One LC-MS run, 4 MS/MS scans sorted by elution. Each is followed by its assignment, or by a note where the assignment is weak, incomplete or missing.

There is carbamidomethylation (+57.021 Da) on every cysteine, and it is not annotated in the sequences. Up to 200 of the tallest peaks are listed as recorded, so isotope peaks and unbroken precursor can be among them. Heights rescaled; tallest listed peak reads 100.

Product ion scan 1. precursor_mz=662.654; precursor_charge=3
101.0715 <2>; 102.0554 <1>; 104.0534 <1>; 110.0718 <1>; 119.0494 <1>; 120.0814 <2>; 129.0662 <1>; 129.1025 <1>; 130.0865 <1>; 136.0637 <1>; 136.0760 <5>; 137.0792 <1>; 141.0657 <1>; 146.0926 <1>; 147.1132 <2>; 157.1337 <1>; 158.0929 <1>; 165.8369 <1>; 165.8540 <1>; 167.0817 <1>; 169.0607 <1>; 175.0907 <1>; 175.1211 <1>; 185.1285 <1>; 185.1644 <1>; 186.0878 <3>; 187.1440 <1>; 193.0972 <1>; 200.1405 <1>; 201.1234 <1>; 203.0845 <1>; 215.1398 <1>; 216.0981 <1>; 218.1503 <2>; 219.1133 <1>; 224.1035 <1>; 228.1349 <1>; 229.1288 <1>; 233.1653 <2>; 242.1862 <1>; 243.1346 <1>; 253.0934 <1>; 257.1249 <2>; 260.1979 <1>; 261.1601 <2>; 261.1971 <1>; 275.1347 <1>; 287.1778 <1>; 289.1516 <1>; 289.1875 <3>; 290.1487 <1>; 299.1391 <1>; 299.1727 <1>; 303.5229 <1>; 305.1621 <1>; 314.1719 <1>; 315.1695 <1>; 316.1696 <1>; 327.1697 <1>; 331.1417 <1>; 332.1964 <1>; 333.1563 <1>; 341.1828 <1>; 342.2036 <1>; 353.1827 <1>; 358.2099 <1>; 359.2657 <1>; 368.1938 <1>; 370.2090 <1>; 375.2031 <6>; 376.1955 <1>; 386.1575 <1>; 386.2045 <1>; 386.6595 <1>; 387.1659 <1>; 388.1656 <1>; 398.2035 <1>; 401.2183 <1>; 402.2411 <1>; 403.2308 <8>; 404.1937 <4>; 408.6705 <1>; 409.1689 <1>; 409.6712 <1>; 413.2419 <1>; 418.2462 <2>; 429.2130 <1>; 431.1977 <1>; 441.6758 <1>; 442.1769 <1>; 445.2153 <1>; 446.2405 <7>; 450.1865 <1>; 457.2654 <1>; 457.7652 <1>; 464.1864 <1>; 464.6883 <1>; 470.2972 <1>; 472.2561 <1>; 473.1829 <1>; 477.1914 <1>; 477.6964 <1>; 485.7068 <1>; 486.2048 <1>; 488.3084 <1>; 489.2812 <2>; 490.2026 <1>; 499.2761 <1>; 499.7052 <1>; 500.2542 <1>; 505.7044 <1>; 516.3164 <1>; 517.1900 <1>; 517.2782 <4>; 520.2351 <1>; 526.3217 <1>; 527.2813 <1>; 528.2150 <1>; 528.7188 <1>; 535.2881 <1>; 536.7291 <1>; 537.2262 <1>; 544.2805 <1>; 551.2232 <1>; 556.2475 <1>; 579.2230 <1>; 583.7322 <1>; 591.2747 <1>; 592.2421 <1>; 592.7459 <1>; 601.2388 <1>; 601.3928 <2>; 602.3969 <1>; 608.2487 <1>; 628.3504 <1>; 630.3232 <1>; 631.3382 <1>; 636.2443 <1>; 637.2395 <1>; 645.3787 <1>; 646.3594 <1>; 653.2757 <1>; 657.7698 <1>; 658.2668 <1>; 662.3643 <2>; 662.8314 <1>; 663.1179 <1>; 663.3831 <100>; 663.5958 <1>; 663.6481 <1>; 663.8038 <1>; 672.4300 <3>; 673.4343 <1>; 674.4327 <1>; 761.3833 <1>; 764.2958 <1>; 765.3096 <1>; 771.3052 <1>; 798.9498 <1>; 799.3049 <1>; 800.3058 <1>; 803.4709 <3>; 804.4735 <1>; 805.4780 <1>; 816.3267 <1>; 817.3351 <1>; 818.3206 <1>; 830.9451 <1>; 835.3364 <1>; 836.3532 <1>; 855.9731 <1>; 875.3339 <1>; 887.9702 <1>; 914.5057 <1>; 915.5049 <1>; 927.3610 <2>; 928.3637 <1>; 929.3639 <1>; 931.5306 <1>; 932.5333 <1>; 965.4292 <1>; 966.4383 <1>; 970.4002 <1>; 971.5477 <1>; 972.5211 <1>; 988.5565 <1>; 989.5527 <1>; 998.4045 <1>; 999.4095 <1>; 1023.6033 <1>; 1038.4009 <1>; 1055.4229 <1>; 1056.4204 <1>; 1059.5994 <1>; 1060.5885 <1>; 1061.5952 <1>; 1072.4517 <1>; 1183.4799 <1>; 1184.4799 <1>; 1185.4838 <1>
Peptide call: YYDHGYQAGQMAVE[Methyl]VLK, probability 0.35
Labelled peaks: {"101.0715": "imm Q", "104.0534": "imm M", "110.0718": "imm H", "129.1025": "y_1-H2O", "130.0865": "y_1-NH3", "136.0760": "imm Y", "137.0792": "imm Y isotope", "147.1132": "y_1", "242.1862": "y_2-H2O", "257.1249": "int(QAG)", "260.1979": "y_2", "299.1391": "a_2", "314.1719": "int(AVE[Methyl])", "331.1417": "int(QMA)", "342.2036": "int(VE[Methyl]V)", "359.2657": "y_3", "388.1656": "int(AGQM)", "402.2411": "y_7++", "413.2419": "int(AVE[Methyl]V)", "445.2153": "int(MAVE[Methyl])", "457.2654": "y_8-H2O++", "457.7652": "y_8-H2O++ isotope", "464.1864": "b_7++", "464.6883": "b_7++ isotope", "499.7052": "b_8++", "528.2150": "b_9++", "528.7188": "b_9++ isotope", "551.2232": "a_4", "579.2230": "b_4", "583.7322": "b_10-NH3++", "592.2421": "b_10++", "592.7459": "b_10++ isotope", "601.3928": "y_5", "602.3969": "y_5 isotope", "608.2487": "a_5", "636.2443": "b_5", "657.7698": "b_11++", "658.2668": "b_11++ isotope", "672.4300": "y_6", "673.4343": "y_6 isotope", "674.4327": "y_6 2nd isotope", "799.3049": "b_6", "800.3058": "b_6 isotope", "803.4709": "y_7", "804.4735": "y_7 isotope", "805.4780": "y_7 2nd isotope", "914.5057": "y_8-NH3", "915.5049": "y_8-NH3 isotope", "927.3610": "b_7", "928.3637": "b_7 isotope", "929.3639": "b_7 2nd isotope", "931.5306": "y_8", "932.5333": "y_8 isotope", "970.4002": "a_8", "988.5565": "y_9", "989.5527": "y_9 isotope", "998.4045": "b_8", "999.4095": "b_8 isotope", "1038.4009": "b_9-NH3", "1055.4229": "b_9", "1056.4204": "b_9 isotope", "1183.4799": "b_10", "1184.4799": "b_10 isotope", "1185.4838": "b_10 2nd isotope"}

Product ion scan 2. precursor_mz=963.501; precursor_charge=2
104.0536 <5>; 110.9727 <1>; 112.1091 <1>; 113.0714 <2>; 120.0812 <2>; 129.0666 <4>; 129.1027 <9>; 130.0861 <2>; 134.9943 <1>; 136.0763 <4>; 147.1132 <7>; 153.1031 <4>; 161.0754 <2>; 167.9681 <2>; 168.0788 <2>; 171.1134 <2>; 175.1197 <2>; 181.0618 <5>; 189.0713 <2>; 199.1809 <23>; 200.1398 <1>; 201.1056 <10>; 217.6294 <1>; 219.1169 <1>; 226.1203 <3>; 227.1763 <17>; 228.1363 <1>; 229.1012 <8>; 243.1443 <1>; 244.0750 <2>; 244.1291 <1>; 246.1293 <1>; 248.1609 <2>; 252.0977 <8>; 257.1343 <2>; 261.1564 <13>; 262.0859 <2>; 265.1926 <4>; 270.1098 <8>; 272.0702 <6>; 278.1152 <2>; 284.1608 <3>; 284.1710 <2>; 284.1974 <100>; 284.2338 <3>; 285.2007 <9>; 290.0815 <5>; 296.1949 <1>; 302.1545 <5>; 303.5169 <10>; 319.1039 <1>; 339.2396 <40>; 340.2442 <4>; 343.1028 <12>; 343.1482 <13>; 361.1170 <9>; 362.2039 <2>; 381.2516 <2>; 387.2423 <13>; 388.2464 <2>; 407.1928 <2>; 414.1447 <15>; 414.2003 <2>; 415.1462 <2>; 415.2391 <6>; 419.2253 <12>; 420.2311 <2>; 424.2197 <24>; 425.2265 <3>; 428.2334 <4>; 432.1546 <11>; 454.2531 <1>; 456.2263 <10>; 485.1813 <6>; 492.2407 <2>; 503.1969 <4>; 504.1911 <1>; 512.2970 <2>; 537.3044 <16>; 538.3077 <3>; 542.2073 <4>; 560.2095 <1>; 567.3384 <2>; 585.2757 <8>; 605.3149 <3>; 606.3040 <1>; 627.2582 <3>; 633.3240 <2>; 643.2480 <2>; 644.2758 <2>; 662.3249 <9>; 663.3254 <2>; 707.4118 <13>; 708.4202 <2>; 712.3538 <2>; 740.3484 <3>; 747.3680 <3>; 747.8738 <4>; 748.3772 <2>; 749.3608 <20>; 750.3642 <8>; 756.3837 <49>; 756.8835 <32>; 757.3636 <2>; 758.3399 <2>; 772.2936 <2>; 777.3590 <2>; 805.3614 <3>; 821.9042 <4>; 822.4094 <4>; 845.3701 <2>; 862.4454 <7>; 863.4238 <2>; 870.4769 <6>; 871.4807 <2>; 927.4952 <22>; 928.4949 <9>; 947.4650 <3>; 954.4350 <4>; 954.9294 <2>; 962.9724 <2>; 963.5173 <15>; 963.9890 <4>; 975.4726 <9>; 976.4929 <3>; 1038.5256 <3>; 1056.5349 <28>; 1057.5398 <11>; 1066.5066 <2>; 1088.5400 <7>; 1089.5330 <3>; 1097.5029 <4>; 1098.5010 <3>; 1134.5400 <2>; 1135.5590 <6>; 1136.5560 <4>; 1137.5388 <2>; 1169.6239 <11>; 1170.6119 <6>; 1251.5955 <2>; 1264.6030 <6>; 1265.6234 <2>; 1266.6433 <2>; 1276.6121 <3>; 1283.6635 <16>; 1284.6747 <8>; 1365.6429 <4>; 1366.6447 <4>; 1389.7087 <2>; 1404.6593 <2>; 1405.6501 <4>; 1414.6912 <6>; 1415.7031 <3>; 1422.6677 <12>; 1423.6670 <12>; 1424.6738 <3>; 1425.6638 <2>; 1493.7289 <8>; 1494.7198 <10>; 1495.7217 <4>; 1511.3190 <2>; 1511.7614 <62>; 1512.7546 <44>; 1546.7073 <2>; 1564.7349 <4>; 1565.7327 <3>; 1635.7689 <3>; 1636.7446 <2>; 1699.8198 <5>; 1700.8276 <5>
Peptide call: unassigned

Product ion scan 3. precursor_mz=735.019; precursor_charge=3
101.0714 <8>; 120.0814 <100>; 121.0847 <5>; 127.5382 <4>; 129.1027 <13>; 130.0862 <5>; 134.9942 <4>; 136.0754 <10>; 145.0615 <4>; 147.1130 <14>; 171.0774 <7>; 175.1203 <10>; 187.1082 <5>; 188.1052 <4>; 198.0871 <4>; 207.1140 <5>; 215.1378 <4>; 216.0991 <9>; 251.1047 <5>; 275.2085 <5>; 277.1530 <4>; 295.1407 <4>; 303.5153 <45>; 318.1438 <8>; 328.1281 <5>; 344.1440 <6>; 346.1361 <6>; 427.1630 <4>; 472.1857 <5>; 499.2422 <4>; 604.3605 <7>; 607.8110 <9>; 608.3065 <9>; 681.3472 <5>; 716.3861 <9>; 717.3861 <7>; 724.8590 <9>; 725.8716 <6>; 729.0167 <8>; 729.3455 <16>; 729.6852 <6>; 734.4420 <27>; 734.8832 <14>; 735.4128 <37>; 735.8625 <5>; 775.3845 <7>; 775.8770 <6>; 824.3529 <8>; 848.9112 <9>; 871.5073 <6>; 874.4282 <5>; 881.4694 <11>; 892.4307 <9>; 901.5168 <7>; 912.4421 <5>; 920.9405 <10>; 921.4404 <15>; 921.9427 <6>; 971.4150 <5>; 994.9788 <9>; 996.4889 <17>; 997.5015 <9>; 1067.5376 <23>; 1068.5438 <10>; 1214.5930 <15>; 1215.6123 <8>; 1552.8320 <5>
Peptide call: QSFGSFTSFFADSW[Trp->Kynurenin]SELKK, probability 0.85
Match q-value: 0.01
Stretches of unproven order: Q1-S2, S13-W14, S15-L17
Labelled peaks: {"101.0714": "a_1", "120.0814": "imm F", "121.0847": "imm F isotope", "129.1027": "y_1-H2O", "130.0862": "y_1-NH3", "145.0615": "int(GS)", "147.1130": "y_1", "188.1052": "a_2", "198.0871": "b_2-H2O", "216.0991": "b_2", "275.2085": "y_2", "346.1361": "b_3-NH3", "604.3605": "y_5", "607.8110": "y_10++", "681.3472": "y_11++", "724.8590": "y_12++", "729.0167": "prec-H2O+++", "729.3455": "prec-NH3+++", "729.6852": "prec-NH3+++ isotope", "775.3845": "y_13++", "824.3529": "b_8-H2O", "848.9112": "y_14++", "881.4694": "y_7", "892.4307": "y_15++", "912.4421": "y_16-NH3++", "920.9405": "y_16++", "921.4404": "y_16++ isotope", "921.9427": "y_16++ 2nd isotope", "971.4150": "b_9-H2O", "996.4889": "y_8", "1067.5376": "y_9", "1068.5438": "y_9 isotope", "1214.5930": "y_10"}

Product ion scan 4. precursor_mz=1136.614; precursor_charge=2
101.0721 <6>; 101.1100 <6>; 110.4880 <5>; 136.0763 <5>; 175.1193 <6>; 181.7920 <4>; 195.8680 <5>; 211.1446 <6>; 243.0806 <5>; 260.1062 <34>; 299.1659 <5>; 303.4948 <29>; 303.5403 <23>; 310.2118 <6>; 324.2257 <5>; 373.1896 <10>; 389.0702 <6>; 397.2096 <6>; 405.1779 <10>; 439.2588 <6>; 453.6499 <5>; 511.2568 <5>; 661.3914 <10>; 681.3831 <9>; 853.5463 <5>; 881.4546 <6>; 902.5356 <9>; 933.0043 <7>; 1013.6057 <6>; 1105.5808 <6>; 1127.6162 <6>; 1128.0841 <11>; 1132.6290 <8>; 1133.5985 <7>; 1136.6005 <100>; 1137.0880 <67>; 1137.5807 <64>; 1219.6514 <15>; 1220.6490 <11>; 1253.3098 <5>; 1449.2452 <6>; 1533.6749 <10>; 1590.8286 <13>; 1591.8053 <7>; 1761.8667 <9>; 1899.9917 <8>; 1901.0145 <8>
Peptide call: MQLPIVEELSSE[Methyl]LQGTATIAK, probability 0.40
Labelled peaks: {"101.0721": "imm Q", "243.0806": "b_2-NH3", "260.1062": "b_2", "310.2118": "int(PIV)", "373.1896": "b_3", "439.2588": "int(PIVE)", "661.3914": "y_7", "681.3831": "int(PIVEEL)", "902.5356": "y_9", "1127.6162": "prec-H2O++", "1128.0841": "prec-NH3++", "1132.6290": "y_11", "1219.6514": "y_12", "1220.6490": "y_12 isotope", "1590.8286": "y_15", "1899.9917": "y_18"}

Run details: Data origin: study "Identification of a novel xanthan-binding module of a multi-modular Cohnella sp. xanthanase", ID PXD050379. The sample under study is from Cohnella sp. A xanthan-degrading Cohnella sp. isolate from spoiled food thickener was grown on LB, glucose mineral medium or xanthan mineral medium. Culture supernatant secretomes (three biological replicates per medium) were compared by label-free proteomics to find xanthan-induced enzymes, leading to the xanthanase CspXan9 and its novel CBM66 xanthan-binding module. Sample conditions: strain: 56 VKM B-36720; genome: JAZDQE000000000; material: culture supernatant (secretome); extract: in-gel tryptic digest. Cleaved with trypsin. Spectra were recorded on Q Exactive HF using HCD fragmentation.